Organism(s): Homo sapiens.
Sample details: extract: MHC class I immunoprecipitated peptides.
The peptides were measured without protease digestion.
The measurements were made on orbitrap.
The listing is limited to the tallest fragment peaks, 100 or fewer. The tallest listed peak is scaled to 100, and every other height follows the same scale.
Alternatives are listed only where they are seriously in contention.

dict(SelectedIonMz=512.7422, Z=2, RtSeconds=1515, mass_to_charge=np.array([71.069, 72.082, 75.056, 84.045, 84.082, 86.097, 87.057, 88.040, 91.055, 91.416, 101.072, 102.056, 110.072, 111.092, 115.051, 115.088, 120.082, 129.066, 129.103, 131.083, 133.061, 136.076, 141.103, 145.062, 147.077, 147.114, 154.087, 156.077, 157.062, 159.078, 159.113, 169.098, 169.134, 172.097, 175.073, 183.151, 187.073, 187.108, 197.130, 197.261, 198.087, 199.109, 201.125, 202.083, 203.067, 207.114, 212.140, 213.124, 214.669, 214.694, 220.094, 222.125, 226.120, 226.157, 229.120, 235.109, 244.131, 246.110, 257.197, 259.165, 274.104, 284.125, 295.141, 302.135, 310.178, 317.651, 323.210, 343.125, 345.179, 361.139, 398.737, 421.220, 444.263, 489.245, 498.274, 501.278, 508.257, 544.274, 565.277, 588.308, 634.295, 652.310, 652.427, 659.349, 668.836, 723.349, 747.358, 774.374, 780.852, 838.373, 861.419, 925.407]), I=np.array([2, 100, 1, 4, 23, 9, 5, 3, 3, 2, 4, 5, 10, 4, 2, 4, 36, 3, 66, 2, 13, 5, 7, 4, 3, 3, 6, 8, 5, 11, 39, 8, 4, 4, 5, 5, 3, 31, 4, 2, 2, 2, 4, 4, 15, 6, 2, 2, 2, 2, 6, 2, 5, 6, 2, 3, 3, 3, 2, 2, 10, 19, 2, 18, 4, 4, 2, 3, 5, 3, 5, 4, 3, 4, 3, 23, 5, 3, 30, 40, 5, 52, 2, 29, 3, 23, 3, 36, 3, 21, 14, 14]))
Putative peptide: VSDASGSM(+15.99)RV - near certain, 99%
Calculated mass: 1023.4655 Da; Mass error: +4.2 ppm; Source protein: Scinderin (SCIN, Q9Y6U3); Protein's organism: Homo sapiens; Observed mass: 1023.470 Da; Order not fixed by the main ion series: M8-V10
Interpreted peaks: [(72.082, "imm. V"), (88.040, "imm. D"), (131.083, "int AS-CO"), (145.062, "int SG"), (159.078, "int AS"), (159.113, "a2"), (169.098, "b2-H2O"), (175.073, "int SD-CO"), (187.073, "int DA"), (187.108, "b2"), (203.067, "int SD"), (274.104, "int SDA"), (284.125, "b3-H2O"), (302.135, "b3"), (317.651, "y6-H2O++"), (361.139, "int SDAS"), (421.220, "y3"), (501.278, "y5-CH4SO"), (508.257, "y4"), (565.277, "y5"), (588.308, "y6-CH4SO"), (634.295, "y6-H2O"), (652.310, "y6"), (659.349, "y7-CH4SO"), (723.349, "y7"), (774.374, "y8-CH4SO"), (838.373, "y8"), (925.407, "y9")]